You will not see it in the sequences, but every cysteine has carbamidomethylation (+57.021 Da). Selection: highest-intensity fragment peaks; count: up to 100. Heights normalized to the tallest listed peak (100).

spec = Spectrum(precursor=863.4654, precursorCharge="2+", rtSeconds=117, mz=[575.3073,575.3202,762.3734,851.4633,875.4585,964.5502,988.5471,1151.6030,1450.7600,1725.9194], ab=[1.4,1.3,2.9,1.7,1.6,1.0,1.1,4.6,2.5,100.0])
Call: FKAEVYILSKEEGGR
Estimated probability: 0.90
Mods: none; Molecular formula: C78H124N20O24; Calculated monoisotopic mass: 1724.9097 Da; Precursor mass error: +3.8 ppm; Backbone bonds with an ion: 5 of 14; Taxon: Chryseobacterium nematophagum; Measured neutral mass: 1724.916 Da; Order not shown by the fragments: F1-K2, A3-V5, S9-R15
Matched peaks:
p 1725.9194
y10 1151.6030
y7 762.3734
y13 1450.7600
b7 851.4633
y8 875.4585
b5 575.3202
y9 988.5471
b8 964.5502

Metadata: In terms of species, the sample is from Chryseobacterium nematophagum. Sample conditions: material: culture supernatant (secreted proteins); time: overnight culture; extract: TCA precipitation. Proteolytic enzyme: trypsin. Spectrometer: timsTOF HT.